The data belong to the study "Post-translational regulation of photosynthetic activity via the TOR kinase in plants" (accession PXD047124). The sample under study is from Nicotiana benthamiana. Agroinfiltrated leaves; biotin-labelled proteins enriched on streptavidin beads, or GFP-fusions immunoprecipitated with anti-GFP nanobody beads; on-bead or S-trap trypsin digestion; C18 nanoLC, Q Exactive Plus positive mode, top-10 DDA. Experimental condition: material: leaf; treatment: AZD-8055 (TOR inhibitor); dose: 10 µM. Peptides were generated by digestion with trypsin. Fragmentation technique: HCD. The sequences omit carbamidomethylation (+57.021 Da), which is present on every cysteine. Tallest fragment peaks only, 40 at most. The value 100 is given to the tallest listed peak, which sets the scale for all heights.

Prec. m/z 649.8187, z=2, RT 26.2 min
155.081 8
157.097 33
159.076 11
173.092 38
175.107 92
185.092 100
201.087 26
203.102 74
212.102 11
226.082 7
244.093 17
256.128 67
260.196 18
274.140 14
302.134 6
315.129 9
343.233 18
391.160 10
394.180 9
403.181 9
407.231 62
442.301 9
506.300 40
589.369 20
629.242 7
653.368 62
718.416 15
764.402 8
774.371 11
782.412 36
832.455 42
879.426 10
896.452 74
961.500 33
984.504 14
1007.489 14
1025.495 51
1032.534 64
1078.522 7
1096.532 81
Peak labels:
185.092 → b2-H2O
175.107 → a2
1096.532 → y9
896.452 → y7
203.102 → b2
256.128 → b3-H2O
1032.534 → y9-CH4SO
407.231 → y3
653.368 → y5
1025.495 → y8
832.455 → y7-CH4SO
506.300 → y4
173.092 → internal TA
782.412 → y6
961.500 → y8-CH4SO
201.087 → internal AE
589.369 → y5-CH4SO
343.233 → y3-CH4SO
260.196 → y2
244.093 → internal EN
718.416 → y6-CH4SO
274.140 → b3
1007.489 → y8-H2O
879.426 → y7-NH3
391.160 → internal NEF
403.181 → b4
315.129 → internal AEN
442.301 → y4-CH4SO
394.180 → internal FVM[+15.9949]
155.081 → internal TA-H2O
764.402 → y6-H2O
226.082 → internal EN-H2O
1078.522 → y9-H2O
629.242 → b6-NH3
302.134 → internal TAE
Match: TTAENEFVM[+15.9949]LK
Probability: 99%
Runners-up: n/a
Modifications: oxidation on M9 | Precursor error: +0.3 ppm | Share of listed intensity explained: 93% | Backbone bonds with an ion: 8 of 10 | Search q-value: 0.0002 | Order taken from the database: L10-K11